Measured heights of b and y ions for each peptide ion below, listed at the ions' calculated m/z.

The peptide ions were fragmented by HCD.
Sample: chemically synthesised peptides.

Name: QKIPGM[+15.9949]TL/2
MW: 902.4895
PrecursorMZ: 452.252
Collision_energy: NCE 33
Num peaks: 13
132.102 999 y1
233.150 949 y2
234.152 70 b4(2+)
257.161 160 b2
370.245 789 b3
380.185 100 y3
386.705 50 b7(2+)
524.319 100 b5
534.259 819 y5
647.343 150 y6
671.354 140 b6
772.402 90 b7
775.438 60 y7

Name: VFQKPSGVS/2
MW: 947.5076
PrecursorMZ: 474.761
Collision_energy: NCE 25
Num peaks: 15
106.050 300 y1
205.118 50 y2
247.144 529 b2
351.693 60 y7(2+)
372.706 80 b7(2+)
375.203 120 b3
422.240 120 b8(2+)
425.227 330 y8(2+)
446.225 250 y5
574.320 400 y6
687.382 30 b6
702.378 999 y7
744.404 440 b7
843.472 370 b8
849.446 360 y8

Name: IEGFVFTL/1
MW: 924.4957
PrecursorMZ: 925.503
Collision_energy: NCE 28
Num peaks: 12
233.150 304 y2
243.134 467 b2
300.155 586 b3
380.218 217 y3
447.224 999 b4
479.286 76 y4
546.292 652 b5
626.355 22 y5
683.376 33 y6
693.361 271 b6
794.408 141 b7
812.419 22 y7

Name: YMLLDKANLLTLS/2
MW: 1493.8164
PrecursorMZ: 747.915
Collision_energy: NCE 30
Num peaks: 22
106.050 10 y1
219.134 430 y2
295.111 999 b2
320.182 110 y3
408.195 400 b3
433.266 30 y4
475.244 70 b8(2+)
521.279 80 b4
531.786 160 b9(2+)
588.328 30 b10(2+)
636.306 80 b5
638.852 160 b11(2+)
764.401 50 b6
835.438 80 b7
859.525 40 y8
949.481 200 b8
974.552 90 y9
1062.565 360 b9
1087.636 80 y10
1175.649 150 b10
1200.720 90 y11
1276.697 150 b11

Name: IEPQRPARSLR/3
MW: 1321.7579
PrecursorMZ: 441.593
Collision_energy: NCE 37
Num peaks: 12
175.119 399 y1
243.134 200 b2
288.203 40 y2
350.217 280 y6(2+)
375.235 140 y3
428.267 60 y7(2+)
474.772 80 b8(2+)
492.297 40 y8(2+)
518.288 100 b9(2+)
540.823 999 y9(2+)
605.344 180 y10(2+)
699.426 120 y6

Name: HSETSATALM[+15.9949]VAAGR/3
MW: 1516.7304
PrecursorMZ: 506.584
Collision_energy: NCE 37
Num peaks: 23
175.119 180 y1
225.098 170 b2
232.140 110 y2
303.178 230 y3
310.663 30 y6(2+)
354.141 70 b3
357.656 60 b7(2+)
374.215 869 y4
393.175 30 b8(2+)
449.717 20 b9(2+)
455.188 80 b4
473.283 999 y5
523.235 20 b10(2+)
542.221 150 b5
613.258 220 b6
620.318 410 y6
714.305 220 b7
733.403 100 y7
785.342 440 b8
804.440 40 y8
898.427 150 b9
905.487 10 y9
1045.462 30 b10

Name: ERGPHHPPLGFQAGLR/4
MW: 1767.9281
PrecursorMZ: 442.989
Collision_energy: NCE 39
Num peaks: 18
175.119 729 y1
286.151 40 b2
288.203 80 y2
343.172 30 b3
345.224 599 y3
357.675 749 b6(2+)
406.202 559 b7(2+)
416.262 909 y4
454.728 50 b8(2+)
511.270 90 b9(2+)
528.303 150 y10(2+)
539.781 250 b10(2+)
544.320 220 y5
577.284 599 b5
613.315 60 b11(2+)
714.343 999 b6
748.410 40 y7
811.396 20 b7